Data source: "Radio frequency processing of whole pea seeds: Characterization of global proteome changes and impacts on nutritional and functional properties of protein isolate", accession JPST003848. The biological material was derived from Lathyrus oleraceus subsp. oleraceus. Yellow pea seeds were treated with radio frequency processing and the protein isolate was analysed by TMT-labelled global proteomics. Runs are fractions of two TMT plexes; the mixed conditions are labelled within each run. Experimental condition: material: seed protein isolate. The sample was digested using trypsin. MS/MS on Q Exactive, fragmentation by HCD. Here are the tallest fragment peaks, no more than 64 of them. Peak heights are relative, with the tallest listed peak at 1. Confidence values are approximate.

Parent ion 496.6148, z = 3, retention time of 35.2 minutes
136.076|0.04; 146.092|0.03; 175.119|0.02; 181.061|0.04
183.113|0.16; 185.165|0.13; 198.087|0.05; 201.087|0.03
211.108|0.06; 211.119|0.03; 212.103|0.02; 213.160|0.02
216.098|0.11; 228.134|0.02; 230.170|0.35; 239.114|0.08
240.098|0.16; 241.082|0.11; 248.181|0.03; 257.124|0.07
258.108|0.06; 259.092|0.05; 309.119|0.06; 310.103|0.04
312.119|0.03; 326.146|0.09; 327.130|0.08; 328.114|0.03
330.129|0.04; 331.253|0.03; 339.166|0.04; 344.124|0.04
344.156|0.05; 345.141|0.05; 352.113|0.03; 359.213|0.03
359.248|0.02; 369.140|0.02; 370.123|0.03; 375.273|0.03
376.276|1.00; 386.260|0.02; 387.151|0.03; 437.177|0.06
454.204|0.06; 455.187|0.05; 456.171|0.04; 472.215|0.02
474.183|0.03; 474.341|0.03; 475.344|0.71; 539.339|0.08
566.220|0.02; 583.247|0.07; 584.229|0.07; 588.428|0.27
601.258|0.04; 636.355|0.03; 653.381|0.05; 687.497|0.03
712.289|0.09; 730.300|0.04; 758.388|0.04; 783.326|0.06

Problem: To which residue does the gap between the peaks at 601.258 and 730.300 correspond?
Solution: Subtraction gives 129.042, which matches the residue mass of glutamate (E) (129.043).

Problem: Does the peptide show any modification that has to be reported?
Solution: Yes, modified as follows: a TMT 6/10/11-plex tag on K11.

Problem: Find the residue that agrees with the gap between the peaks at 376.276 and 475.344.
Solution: Peak-to-peak difference 99.068; matches valine (V), residue mass 99.068.

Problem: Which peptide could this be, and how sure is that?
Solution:
1. QQSQEEAVIVK[+229.1629] | 0.99

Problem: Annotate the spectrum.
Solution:
mz,ion
185.165,int VI-CO
198.087,int QS-H2O
201.087,int EA
213.160,int VI
216.098,int QS
230.170,tag ion
239.114,b2-H2O
240.098,b2-NH3
241.082,int EE-H2O
257.124,b2
258.108,int QE
259.092,int EE
312.119,int EEA-H2O
326.146,b3-H2O
327.130,b3-NH3
330.129,int EEA
344.156,b3
345.141,int SQE
359.248,y1-NH3
369.140,int QEE-H2O
376.276,y1
387.151,int QEE
454.204,b4-H2O
455.187,b4-NH3
472.215,b4
474.183,int SQEE
475.344,y2
583.247,b5-H2O
584.229,b5-NH3
588.428,y3
601.258,b5
687.497,y4
712.289,b6-H2O
730.300,b6
783.326,b7-H2O